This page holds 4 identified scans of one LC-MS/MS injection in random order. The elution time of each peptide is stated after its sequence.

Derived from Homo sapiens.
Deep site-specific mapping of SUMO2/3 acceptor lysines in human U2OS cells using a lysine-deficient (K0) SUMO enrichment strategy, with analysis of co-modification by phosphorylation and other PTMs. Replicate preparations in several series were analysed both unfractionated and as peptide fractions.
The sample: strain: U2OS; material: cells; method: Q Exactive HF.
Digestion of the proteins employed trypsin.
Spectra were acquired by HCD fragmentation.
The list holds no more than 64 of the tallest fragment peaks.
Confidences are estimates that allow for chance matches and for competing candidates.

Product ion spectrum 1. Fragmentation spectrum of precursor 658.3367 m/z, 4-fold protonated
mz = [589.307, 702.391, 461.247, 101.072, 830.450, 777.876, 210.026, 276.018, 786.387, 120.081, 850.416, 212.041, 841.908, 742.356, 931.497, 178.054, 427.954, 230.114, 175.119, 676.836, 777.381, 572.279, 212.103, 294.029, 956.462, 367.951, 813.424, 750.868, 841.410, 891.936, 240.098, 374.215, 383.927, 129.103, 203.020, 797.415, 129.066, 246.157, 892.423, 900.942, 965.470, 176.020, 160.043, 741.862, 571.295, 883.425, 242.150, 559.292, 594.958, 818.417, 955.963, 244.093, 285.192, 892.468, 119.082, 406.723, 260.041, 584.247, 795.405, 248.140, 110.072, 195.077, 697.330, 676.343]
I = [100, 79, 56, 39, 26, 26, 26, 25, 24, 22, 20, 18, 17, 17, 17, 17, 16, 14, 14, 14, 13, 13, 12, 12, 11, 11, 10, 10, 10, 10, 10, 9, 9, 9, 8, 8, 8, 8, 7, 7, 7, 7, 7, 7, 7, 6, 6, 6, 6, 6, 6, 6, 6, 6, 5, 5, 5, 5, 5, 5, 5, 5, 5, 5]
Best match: QFTSHLVTRPSDMAQTQLQSQAR
How sure: very strong, 98%
Peak assignments: 589.307 [y5], 702.391 [y6], 461.247 [y4], 101.072 [a1], 830.450 [y7], 777.876 [b14-NH3++], 786.387 [b14++], 120.081 [immonium F], 850.416 [b15++], 841.908 [b15-NH3++], 742.356 [b13-NH3++], 931.497 [y8], 230.114 [int. QT], 175.119 [y1], 676.836 [b12-NH3++], 777.381 [b14-H2O++], 572.279 [y5-NH3], 212.103 [int. QT-H2O], 956.462 [b17-NH3++], 813.424 [b7], 750.868 [b13++], 841.410 [b15-H2O++], 891.936 [b16-H2O++], 374.215 [y3], 246.157 [y2], 892.423 [b16-NH3++], 900.942 [b16++], 741.862 [b13-H2O++], 571.295 [y5-H2O], 242.150 [int. QL], 955.963 [b17-H2O++], 406.723 [y7-H2O++], 584.247 [b5-NH3], 248.140 [a2], 110.072 [immonium H], 697.330 [b6-NH3], 676.343 [b12-H2O++]
RT: 58.4 min

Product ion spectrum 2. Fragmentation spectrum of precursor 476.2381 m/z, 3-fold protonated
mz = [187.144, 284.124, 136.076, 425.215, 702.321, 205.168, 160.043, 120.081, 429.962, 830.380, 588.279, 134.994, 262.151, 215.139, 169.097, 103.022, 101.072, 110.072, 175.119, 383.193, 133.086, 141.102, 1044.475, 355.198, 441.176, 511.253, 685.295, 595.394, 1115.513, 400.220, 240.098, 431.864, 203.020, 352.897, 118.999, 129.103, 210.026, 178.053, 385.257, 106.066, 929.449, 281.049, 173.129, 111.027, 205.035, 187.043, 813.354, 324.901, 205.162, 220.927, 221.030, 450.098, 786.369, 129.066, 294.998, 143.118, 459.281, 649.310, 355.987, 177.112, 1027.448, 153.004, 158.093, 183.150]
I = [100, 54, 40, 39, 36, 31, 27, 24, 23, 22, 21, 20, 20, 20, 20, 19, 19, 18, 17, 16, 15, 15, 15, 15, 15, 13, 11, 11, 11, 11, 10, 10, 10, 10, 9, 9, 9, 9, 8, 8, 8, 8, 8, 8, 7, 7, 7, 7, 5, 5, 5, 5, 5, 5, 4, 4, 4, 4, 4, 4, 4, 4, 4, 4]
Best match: TLPADVQNYYSR
How sure: very strong, 99%
Peak assignments: 187.144 [a2], 284.124 [int. PAD], 136.076 [immonium Y], 425.215 [y3], 702.321 [y5], 830.380 [y6], 588.279 [y4], 262.151 [y2], 215.139 [b2], 169.097 [int. PA], 101.072 [immonium Q], 175.119 [y1], 383.193 [int. PADV], 141.102 [int. PA-CO], 1044.475 [y8], 441.176 [int. NYY], 511.253 [int. PADVQ], 685.295 [y5-NH3], 1115.513 [y9], 929.449 [y7], 813.354 [y6-NH3], 1027.448 [y8-NH3], 158.093 [y1-NH3]
RT: 58.5 min

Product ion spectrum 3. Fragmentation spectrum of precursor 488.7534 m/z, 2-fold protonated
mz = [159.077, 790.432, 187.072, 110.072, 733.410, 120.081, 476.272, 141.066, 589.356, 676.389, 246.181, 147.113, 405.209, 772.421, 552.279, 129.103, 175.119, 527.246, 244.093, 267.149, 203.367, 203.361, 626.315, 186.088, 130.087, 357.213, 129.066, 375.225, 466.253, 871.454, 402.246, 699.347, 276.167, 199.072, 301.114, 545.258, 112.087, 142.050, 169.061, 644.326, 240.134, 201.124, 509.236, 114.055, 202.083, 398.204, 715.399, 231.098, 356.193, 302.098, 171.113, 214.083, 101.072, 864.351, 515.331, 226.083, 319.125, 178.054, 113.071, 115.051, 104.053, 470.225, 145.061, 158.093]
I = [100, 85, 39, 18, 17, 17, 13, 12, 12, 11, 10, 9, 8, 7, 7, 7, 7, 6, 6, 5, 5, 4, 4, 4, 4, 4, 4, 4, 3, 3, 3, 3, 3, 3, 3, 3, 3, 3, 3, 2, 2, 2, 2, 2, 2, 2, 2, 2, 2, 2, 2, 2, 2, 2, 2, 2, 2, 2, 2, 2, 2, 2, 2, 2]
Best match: DAGGSLTEVK
How sure: very strong, 99%
Peak assignments: 159.077 [a2], 790.432 [y8], 187.072 [b2], 733.410 [y7], 476.272 [y4], 589.356 [y5], 676.389 [y6], 246.181 [y2], 147.113 [y1], 772.421 [y8-H2O], 129.103 [y1-H2O], 244.093 [b3], 186.088 [int. AGG], 130.087 [y1-NH3], 357.213 [y3-H2O], 129.066 [int. AG], 375.225 [y3], 301.114 [b4], 169.061 [b2-H2O], 201.124 [int. SL], 202.083 [int. GGS], 715.399 [y7-H2O], 231.098 [int. TE], 101.072 [int. AG-CO], 226.083 [b3-H2O], 115.051 [int. GG], 145.061 [int. GS]
RT: 19.2 min

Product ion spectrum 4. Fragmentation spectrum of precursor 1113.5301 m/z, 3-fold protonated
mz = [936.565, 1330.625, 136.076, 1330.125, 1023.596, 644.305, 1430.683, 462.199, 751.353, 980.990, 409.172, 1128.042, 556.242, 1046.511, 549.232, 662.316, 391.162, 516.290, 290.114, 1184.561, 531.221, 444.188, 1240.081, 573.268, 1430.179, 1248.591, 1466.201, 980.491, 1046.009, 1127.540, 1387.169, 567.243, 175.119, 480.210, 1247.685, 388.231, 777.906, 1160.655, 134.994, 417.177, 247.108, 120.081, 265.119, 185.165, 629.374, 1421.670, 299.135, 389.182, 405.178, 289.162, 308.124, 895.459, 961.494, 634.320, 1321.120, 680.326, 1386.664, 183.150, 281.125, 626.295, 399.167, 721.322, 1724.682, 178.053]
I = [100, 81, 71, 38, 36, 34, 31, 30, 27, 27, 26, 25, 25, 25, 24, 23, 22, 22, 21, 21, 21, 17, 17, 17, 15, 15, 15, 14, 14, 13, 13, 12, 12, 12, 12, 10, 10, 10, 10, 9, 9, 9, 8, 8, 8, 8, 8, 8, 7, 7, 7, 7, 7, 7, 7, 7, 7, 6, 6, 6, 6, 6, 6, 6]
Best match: GSYTASIYQNYMGNSFSGYSHSPPLLQVNR
How sure: very strong, 99%
Peak assignments: 936.565 [y8], 1330.625 [y23++ M+1], 136.076 [immonium Y], 1330.125 [y23++], 1023.596 [y9], 1430.683 [y25++ M+1], 462.199 [b5-H2O], 980.990 [y18++ M+1], 409.172 [b4], 1128.042 [y20++ M+1], 1046.511 [y19++ M+1], 549.232 [b6-H2O], 662.316 [b7-H2O], 391.162 [b4-H2O], 516.290 [y4], 290.114 [b3-H2O], 1184.561 [y21++], 1240.081 [y22-NH3++], 1430.179 [y25++], 1248.591 [y22++], 980.491 [y18++], 1046.009 [y19++], 1127.540 [y20++], 1387.169 [y24++ M+1], 567.243 [b6], 175.119 [y1], 480.210 [b5], 1247.685 [y11], 388.231 [y3], 777.906 [y14++], 1160.655 [y10], 247.108 [int. YT-H2O], 120.081 [immonium F], 265.119 [int. YT], 629.374 [y5], 1421.670 [y25-NH3++], 289.162 [y2], 308.124 [b3], 1321.120 [y23-H2O++], 680.326 [b7], 1386.664 [y24++]
RT: 116.0 min